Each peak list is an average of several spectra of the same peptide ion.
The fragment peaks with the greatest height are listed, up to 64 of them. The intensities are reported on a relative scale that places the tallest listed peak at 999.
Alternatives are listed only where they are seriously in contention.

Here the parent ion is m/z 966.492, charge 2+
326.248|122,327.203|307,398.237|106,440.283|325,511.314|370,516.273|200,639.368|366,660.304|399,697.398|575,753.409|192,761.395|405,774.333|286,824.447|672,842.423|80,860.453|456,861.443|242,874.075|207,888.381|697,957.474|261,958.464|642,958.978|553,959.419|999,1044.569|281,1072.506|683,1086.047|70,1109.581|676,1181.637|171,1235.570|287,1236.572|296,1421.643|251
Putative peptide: ILVNAWYLANNPDSWR (confidence 99%)
PTMs: none
Ion assignments: y8 at 959.419; y7 at 888.381; y9 at 1072.506; b6 at 697.398; b7 at 860.453; y5 at 660.304; b5 at 511.314; b4 at 440.283; internal LVN at 327.203; y10 13C at 1236.572; y10 at 1235.570; y6 at 774.333; b9 at 1044.569; precursor-H2O++ at 957.474; y11 at 1421.643; b7 13C at 861.443; b3 at 326.248; internal LVNA at 398.237

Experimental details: The sample comes from Zea mays. Ions fragmented via CID.